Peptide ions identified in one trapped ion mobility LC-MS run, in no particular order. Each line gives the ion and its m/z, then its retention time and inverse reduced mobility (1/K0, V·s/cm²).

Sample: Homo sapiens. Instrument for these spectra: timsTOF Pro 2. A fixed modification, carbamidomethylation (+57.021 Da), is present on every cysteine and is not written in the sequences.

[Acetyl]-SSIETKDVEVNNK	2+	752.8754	71.1	1.065
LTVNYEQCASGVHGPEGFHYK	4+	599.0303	57.0	0.892
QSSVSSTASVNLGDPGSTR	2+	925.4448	49.5	1.113
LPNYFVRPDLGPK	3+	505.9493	66.0	0.873
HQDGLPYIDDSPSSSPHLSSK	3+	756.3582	56.0	0.997
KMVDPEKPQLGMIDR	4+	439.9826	52.3	0.830
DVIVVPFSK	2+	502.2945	72.0	0.854
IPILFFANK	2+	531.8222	84.5	0.873
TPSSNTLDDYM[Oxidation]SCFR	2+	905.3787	59.3	1.114
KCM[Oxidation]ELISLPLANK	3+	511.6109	63.8	0.831
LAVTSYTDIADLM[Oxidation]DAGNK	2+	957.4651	75.4	1.169
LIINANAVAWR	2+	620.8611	72.3	0.946
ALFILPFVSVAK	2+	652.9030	101.1	1.019
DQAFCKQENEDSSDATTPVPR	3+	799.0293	43.9	0.966
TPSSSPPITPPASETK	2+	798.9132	44.8	1.073
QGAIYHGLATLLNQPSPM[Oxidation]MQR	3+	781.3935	74.8	0.949
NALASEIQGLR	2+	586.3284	61.0	0.923
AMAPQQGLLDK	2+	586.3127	48.4	0.932
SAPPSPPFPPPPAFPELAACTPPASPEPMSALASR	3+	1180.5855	98.4	1.151
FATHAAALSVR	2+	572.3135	40.2	0.937
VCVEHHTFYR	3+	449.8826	29.8	0.819
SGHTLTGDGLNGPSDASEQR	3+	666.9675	40.3	0.899
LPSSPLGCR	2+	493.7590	45.4	0.858
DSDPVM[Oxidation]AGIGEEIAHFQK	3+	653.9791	72.6	0.976
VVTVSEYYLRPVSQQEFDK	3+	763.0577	69.6	0.983
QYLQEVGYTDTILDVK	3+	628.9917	80.5	0.928
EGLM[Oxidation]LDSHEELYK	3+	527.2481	56.4	0.860
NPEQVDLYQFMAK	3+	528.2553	76.4	0.824
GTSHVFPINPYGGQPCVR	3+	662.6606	60.9	0.916
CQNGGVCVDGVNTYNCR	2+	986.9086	47.5	1.132
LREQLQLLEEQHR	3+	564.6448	49.2	0.851
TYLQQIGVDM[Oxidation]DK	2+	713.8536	57.3	1.016
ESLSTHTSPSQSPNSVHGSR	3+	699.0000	26.5	0.882
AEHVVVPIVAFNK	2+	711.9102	65.8	1.021
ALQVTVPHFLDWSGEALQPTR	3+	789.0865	91.4	1.058
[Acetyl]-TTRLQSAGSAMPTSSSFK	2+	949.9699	74.1	1.172
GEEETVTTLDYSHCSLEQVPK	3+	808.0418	62.5	1.073
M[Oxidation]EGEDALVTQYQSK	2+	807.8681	49.5	1.053
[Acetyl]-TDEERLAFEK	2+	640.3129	71.2	0.979
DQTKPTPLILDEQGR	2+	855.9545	55.6	1.102
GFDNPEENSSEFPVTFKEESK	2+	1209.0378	66.1	1.293
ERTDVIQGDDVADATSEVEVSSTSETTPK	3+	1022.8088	63.2	1.109
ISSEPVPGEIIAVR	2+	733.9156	68.5	1.018
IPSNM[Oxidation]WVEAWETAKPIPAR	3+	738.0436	77.5	0.995
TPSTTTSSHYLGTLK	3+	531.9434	42.8	0.884
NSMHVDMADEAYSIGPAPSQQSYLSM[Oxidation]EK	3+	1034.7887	69.8	1.054
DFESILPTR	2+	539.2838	71.0	0.882
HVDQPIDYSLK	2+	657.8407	47.6	0.980
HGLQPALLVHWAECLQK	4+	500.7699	80.1	0.794
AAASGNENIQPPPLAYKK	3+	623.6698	49.4	0.870
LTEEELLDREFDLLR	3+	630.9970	90.3	0.878
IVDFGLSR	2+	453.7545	60.9	0.834
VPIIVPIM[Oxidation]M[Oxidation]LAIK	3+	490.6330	89.9	0.838
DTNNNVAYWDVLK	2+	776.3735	77.5	1.046
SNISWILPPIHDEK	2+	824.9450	75.6	1.099
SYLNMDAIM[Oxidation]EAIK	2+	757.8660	80.6	1.049
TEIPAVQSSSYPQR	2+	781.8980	50.2	1.065
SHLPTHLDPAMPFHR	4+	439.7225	54.1	0.791